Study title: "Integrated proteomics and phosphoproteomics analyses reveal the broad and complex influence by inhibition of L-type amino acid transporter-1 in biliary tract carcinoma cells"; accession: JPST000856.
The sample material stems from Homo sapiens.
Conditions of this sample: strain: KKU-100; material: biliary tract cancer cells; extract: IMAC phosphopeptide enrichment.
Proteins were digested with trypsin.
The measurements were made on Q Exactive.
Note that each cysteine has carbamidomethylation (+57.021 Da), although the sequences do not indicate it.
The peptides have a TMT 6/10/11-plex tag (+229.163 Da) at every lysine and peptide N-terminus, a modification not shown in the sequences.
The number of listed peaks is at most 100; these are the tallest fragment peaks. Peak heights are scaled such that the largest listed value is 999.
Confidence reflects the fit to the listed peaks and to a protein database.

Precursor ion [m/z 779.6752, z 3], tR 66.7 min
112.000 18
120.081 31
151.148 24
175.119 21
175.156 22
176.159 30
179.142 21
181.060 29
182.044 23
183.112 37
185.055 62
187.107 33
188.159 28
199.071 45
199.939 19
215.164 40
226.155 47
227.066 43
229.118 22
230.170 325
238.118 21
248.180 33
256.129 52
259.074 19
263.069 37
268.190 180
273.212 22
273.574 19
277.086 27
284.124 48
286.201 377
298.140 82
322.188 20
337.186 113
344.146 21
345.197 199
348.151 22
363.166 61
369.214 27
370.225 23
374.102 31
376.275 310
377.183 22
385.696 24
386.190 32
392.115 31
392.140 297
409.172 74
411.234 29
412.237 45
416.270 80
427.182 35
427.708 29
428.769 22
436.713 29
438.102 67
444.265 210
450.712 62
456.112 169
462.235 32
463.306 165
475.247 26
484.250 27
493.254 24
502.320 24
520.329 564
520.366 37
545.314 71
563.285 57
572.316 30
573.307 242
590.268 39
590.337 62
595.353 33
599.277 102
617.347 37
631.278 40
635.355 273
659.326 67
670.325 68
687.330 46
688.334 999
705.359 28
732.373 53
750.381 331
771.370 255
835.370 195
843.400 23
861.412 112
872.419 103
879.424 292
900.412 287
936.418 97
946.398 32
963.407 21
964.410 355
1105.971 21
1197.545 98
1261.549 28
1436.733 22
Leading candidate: DVEDM(ox)ELS(ph)DVEDDGSK, very strong
Mods: oxidation on M5 and phosphorylation on S8
Calculated mass: 2336.0020 Da
Backbone bonds with an ion: 12 of 15
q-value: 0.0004
Taxon: Homo sapiens
Measured neutral mass: 2336.004 Da
Stretches of unproven order: L7-V10
Annotation: y1 (376.275), y2 (463.306), y3 (520.329), y4 (635.355), y5 (750.381), y6 (879.424), b1 (345.197), b2 (444.265), b3 (573.307), b4 (688.334), b5 (835.370), b6 (964.410), y3-18 (502.320), y4-18 (617.347), y5-18 (732.373), y6-18 (861.412), b4-18 (670.325), b5-64 (771.370), b6-64 (900.412), b6-18 (946.398), b9-98 (1261.549), a2 (416.270), a3 (545.314), a6 (936.418), internal VE (229.118), internal M(ox)E-18 (259.074), internal DM(ox) (263.069), internal M(ox)E (277.086), internal VED (344.146), internal EDM(ox)-18 (374.102), internal EDM(ox) (392.115), tag ion (230.170)